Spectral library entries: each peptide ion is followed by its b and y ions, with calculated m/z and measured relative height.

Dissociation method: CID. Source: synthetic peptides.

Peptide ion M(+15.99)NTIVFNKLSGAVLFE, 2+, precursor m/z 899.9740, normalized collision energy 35
262.0856 3 <b2>
295.1288 18 <y2>
363.1333 7 <b3>
408.2129 23 <y3>
476.2173 11 <b4>
482.2791 1 <y9^2>
507.2813 13 <y4>
539.2917 1 <b9^2>
539.3006 1 <y10^2>
575.2858 26 <b5>
578.3184 3 <y5>
582.8077 2 <b10^2>
611.3184 3 <b11^2>
635.3399 8 <y6>
646.8370 24 <b12^2>
662.3690 2 <y12^2>
696.3712 64 <b13^2>
722.3542 29 <b6>
722.3719 29 <y7>
752.9133 100 <b14^2>
769.4349 15 <y14^2>
826.4474 82 <b15^2>
826.4564 82 <y15^2>
835.4560 15 <y8>
836.3971 14 <b7>
963.5510 7 <y9>
964.4921 11 <b8>
1077.5762 51 <b9>
1077.5939 51 <y10>
1164.6082 25 <b10>
1221.6296 7 <b11>
1224.6624 39 <y11>
1292.6667 30 <b12>
1323.7307 30 <y12>
1391.7351 59 <b13>
1436.8148 6 <y13>
1504.8192 14 <b14>
1537.8624 2 <y14>

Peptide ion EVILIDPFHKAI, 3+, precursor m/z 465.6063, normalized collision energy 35
132.1019 1 <y1>
166.1206 1 <y3^2>
203.1390 1 <y2>
229.1183 3 <b2>
234.6501 1 <y4^2>
308.1843 1 <y5^2>
331.2340 1 <y3>
342.2024 1 <b3>
356.7107 18 <y6^2>
414.2242 100 <y7^2>
455.2864 1 <b4>
468.2929 1 <y4>
527.3082 63 <y9^2>
532.7924 1 <b9^2>
568.3705 1 <b5>
583.8502 13 <y10^2>
615.3613 1 <y5>
683.3974 1 <b6>
712.4141 3 <y6>
780.4502 1 <b7>
827.4410 1 <y7>
927.5186 1 <b8>
940.5251 1 <y8>
1053.6091 1 <y9>

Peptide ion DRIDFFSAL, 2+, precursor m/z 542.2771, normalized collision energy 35
203.1390 15 <y2>
272.1353 3 <b2>
290.1711 17 <y3>
324.1610 1 <b5^2>
385.2194 3 <b3>
397.6952 1 <b6^2>
437.2395 20 <y4>
441.2112 6 <b7^2>
476.7298 100 <b8^2>
484.7636 1 <y8^2>
500.2463 7 <b4>
584.3079 6 <y5>
647.3148 28 <b5>
699.3348 2 <y6>
794.3832 50 <b6>
812.4189 3 <y7>
881.4152 38 <b7>
952.4523 74 <b8>

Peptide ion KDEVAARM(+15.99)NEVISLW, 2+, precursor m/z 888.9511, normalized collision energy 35
318.1812 2 <y2>
373.1718 1 <b3>
405.2133 1 <y3>
459.2291 1 <b8^2>
472.2402 1 <b4>
516.2505 1 <b9^2>
518.2973 2 <y4>
543.2773 2 <b5>
580.7719 2 <b10^2>
582.2975 1 <y9^2>
614.3144 3 <b6>
617.3657 2 <y5>
630.3061 13 <b11^2>
653.3347 1 <y11^2>
686.8481 47 <b12^2>
730.3641 37 <b13^2>
746.4083 9 <y6>
767.3901 1 <y13^2>
770.4155 3 <b7>
786.9061 100 <b14^2>
860.4512 1 <y7>
917.4509 2 <b8>
1007.4866 1 <y8>
1031.4939 2 <b9>
1160.5365 5 <b10>
1163.5878 2 <y9>
1234.6249 2 <y10>
1259.6049 10 <b11>
1305.6620 2 <y11>
1372.6890 9 <b12>
1404.7303 1 <y12>
1459.7209 1 <b13>
1533.7729 2 <y13>
1572.8051 1 <b14>
1648.7999 1 <y14>

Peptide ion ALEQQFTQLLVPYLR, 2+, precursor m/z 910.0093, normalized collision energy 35
288.2030 1 <y2>
314.1711 1 <b3>
437.2815 1 <y7^2>
442.2296 2 <b4>
451.2664 1 <y3>
501.3108 1 <y8^2>
548.3191 100 <y4>
570.2882 2 <b5>
625.3688 1 <y10^2>
647.3875 21 <y5>
689.3981 3 <y11^2>
717.3566 5 <b6>
753.4274 6 <y12^2>
760.4716 7 <y6>
818.4043 5 <b7>
873.5557 10 <y7>
874.4907 9 <y14^2>
946.4629 4 <b8>
1001.6143 4 <y8>
1059.5470 5 <b9>
1102.6619 6 <y9>
1172.6310 15 <b10>
1249.7303 6 <y10>
1271.6995 62 <b11>
1368.7522 1 <b12>
1377.7889 2 <y11>
1505.8475 1 <y12>
1531.8156 1 <b13>
1644.8995 2 <b14>

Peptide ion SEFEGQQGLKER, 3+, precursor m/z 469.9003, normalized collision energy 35
175.1190 1 <y1>
217.0819 15 <b2>
301.6847 1 <y5^2>
304.1616 1 <y2>
364.1503 3 <b3>
365.7140 1 <y6^2>
429.7432 1 <y7^2>
432.2565 1 <y3>
458.2540 11 <y8^2>
493.1929 2 <b4>
522.7753 15 <y9^2>
545.3406 1 <y4>
550.2144 1 <b5>
596.3094 100 <y10^2>
602.3621 1 <y5>
617.2910 1 <b11^2>
660.8307 1 <y11^2>
678.2729 1 <b6>
730.4206 1 <y6>
806.3315 1 <b7>
863.3530 1 <b8>

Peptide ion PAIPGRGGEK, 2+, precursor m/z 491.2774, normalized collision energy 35
147.1128 1 <y1>
169.0972 24 <b2>
276.1554 1 <y2>
282.1812 19 <b3>
302.1641 1 <y6^2>
325.1927 1 <b7^2>
333.1768 1 <y3>
350.6905 6 <y7^2>
379.2340 1 <b4>
390.1983 1 <y4>
407.2325 18 <y8^2>
418.2247 1 <b9^2>
436.2554 1 <b5>
442.7511 42 <y9^2>
546.2994 1 <y5>
592.3566 1 <b6>
603.3209 2 <y6>
649.3780 1 <b7>
700.3737 100 <y7>
706.3995 1 <b8>
813.4577 8 <y8>
835.4421 3 <b9>
884.4948 10 <y9>

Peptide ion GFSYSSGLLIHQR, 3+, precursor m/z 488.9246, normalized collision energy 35
152.0924 1 <y2^2>
175.1190 1 <y1>
205.0972 17 <b2>
277.1639 1 <y4^2>
292.1292 5 <b3>
303.1775 1 <y2>
333.7059 1 <y5^2>
390.2480 1 <y6^2>
418.7587 2 <y7^2>
440.2365 2 <y3>
455.1925 2 <b4>
462.2747 8 <y8^2>
505.7907 20 <y9^2>
542.2245 1 <b5>
553.3205 1 <y4>
581.7982 1 <b11^2>
587.3224 20 <y10^2>
629.2566 1 <b6>
630.8384 100 <y11^2>
645.8275 1 <b12^2>
666.4045 1 <y5>
686.2780 1 <b7>
704.3726 1 <y12^2>
779.4886 1 <y6>
799.3621 1 <b8>
912.4462 1 <b9>

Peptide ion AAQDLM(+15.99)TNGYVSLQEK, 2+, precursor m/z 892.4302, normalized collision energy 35
271.1401 1 <b3>
276.1554 3 <y2>
386.1670 14 <b4>
404.2140 14 <y3>
462.2453 1 <y8^2>
499.2511 11 <b5>
517.2980 16 <y4>
519.2667 1 <y9^2>
604.3301 100 <y5>
643.3083 1 <y11^2>
646.2865 14 <b6>
699.8503 1 <y12^2>
703.3985 40 <y6>
747.3342 10 <b7>
757.3638 1 <y13^2>
856.9116 2 <y15^2>
861.3771 16 <b8>
866.4618 18 <y7>
918.3986 3 <b9>
923.4833 38 <y8>
1037.5262 28 <y9>
1081.4619 13 <b10>
1138.5739 46 <y10>
1180.5303 33 <b11>
1267.5624 14 <b12>
1285.6093 38 <y11>
1380.6464 11 <b13>
1398.6934 10 <y12>
1508.7050 7 <b14>
1513.7203 12 <y13>
1637.7476 4 <b15>
1641.7788 1 <y14>

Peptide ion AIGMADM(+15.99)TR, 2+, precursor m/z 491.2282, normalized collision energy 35
175.1190 1 <y1>
185.1284 14 <b2>
242.1499 9 <b3>
276.1666 4 <y2>
305.1367 1 <y5^2>
370.6569 2 <y6^2>
373.1904 9 <b4>
399.1677 26 <y7^2>
423.2020 3 <y3>
444.2275 9 <b5>
455.7097 7 <y8^2>
538.2290 20 <y4>
559.2545 2 <b6>
609.2661 49 <y5>
706.2899 2 <b7>
740.3066 7 <y6>
797.3281 100 <y7>
807.3375 2 <b8>
910.4121 1 <y8>